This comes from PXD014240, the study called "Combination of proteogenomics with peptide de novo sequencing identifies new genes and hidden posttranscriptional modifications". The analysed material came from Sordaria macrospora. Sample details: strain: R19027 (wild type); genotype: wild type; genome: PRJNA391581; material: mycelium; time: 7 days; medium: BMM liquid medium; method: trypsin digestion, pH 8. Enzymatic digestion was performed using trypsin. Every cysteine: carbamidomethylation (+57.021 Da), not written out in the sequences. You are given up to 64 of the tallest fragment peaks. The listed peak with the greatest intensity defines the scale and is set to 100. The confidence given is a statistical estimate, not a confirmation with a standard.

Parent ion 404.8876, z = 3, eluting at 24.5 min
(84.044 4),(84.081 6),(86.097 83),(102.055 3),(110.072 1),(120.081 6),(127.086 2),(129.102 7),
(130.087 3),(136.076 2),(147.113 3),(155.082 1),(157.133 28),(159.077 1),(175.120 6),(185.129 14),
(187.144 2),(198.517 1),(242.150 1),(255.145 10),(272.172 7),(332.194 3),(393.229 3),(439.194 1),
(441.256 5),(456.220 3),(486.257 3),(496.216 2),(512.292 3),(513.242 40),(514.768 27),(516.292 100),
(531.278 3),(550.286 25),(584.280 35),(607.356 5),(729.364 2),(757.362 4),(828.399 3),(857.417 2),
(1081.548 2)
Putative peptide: LAGPSRDPFPR
Confidence: 99%
Mods: none | Molecular formula: C54H85N17O15 | Calculated mass: 1211.6411 Da | Precursor error: -0.1 ppm | Intensity explained: 69% | Cleavages seen: 6 of 10 | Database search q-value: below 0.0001 | Protein match: Major facilitator superfamily (MFS) profile domain-containing protein (SMACR_05798, A0A8S8ZJE4) | Protein's organism: Sordaria macrospora | Measured neutral mass: 1211.641 Da | Order taken from the database: P4-D7, P8-F9
Annotated peaks:
86.097	immonium L/I
120.081	immonium F
127.086	internal-GP-CO
155.082	internal-GP
157.133	a2
175.120	y1
185.129	b2
242.150	b3
255.145	y2-NH3
272.172	y2
456.220	internal-PSRD
486.257	y8 2+
514.768	y9 2+
516.292	y4
550.286	y10 2+
1081.548	y10-H2O